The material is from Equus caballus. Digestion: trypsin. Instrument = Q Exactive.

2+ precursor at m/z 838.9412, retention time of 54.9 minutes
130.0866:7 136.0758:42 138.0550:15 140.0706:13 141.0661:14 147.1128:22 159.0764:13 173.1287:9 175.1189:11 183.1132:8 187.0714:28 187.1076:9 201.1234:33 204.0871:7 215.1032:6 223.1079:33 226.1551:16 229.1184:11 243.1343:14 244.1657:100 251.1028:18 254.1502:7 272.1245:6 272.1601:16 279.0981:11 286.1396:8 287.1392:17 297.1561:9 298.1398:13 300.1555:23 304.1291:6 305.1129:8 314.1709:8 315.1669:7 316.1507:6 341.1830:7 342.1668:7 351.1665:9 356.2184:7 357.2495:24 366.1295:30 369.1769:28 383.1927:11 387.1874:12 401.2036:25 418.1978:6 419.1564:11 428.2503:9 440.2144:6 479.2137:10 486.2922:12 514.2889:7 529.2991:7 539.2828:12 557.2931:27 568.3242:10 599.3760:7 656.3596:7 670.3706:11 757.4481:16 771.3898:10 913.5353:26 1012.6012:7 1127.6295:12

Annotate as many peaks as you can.
130.0866  y1-NH3
136.0758  imm(Y)
147.1128  y1
159.0764  a2
173.1287  LS-CO internal
183.1132  LS-H2O internal
187.0714  b2
187.1076  VS internal
201.1234  LS internal
215.1032  DV internal
223.1079  SY-CO internal
226.1551  y2-H2O
229.1184  DL internal
243.1343  LE internal
244.1657  y2
251.1028  SY internal
272.1245  DVG internal
272.1601  a3
279.0981  YD internal
298.1398  DLS-H2O internal
300.1555  b3
314.1709  ALE internal
315.1669  GVSA internal
316.1507  DLS internal
356.2184  LEI internal
357.2495  y3
366.1295  SYD internal
369.1769  b4-H2O
387.1874  b4
401.2036  SALE internal
479.2137  DLSY internal
486.2922  y4
599.3760  y5
757.4481  y7
913.5353  y9
1012.6012  y10
1127.6295  y11

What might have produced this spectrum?
ADLSYDVGVSALEIPK (prob. 99%)

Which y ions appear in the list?
y1, y2, y3, y4, y5, y7, y9, y10 and y11.

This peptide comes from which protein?
Histidine-rich glycoprotein (hrg, A0A915VF08), residues 223 to 238.

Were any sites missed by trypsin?
Zero.

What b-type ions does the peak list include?
b2, b3 and b4.